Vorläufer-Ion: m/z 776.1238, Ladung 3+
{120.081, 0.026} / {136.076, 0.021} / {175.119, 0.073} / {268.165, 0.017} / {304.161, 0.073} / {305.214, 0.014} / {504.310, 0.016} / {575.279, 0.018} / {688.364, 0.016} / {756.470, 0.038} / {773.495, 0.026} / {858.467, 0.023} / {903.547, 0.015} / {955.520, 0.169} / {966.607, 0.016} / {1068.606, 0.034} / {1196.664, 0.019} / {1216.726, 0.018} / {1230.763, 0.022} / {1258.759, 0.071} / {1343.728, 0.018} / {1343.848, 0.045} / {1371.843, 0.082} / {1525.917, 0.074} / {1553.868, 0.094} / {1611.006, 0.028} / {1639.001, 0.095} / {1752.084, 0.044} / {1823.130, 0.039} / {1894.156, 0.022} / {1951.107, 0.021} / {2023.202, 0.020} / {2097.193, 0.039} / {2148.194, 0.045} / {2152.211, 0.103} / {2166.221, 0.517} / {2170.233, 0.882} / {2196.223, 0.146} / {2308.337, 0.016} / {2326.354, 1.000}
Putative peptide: [+304.2071]-AQLRPLFQLPGLIAAEER (0.99)
Modifications: a TMTpro tag on the N-terminus
Theoretical neutral mass: 2325.3493 Da
Bond coverage: 15 of 17
Organism: Rattus norvegicus
Neutral mass: 2325.350 Da
Explained peaks: imm(F) (120.08), y1 (175.12), internal LPG (268.17), y2 (304.16), intact tag (305.21), b2 (504.31), y5 (575.28), y6 (688.36), b4-NH3 (756.47), b4 (773.50), y8 (858.47), b14-NH3++ (903.55), y9 (955.52), b6-NH3 (966.61), y10 (1068.61), y11 (1196.66), a8 (1230.76), b8 (1258.76), y12 (1343.73), a9 (1343.85), b9 (1371.84), b11 (1525.92), y14 (1553.87), a12 (1611.01), b12 (1639.00), b13 (1752.08), b14 (1823.13), b15 (1894.16), y17 (1951.11), b16 (2023.20), precursor (2326.35)

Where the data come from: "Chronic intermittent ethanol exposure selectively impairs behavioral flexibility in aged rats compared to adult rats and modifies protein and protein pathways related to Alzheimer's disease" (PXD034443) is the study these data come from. The sample is from Rattus norvegicus. Sample details: material: hippocampus; time: young adult (8 weeks old at start); tmt mix: ethanol gavage and water gavage rats; fraction: 20. Protease: trypsin. Measured on Q Exactive HF.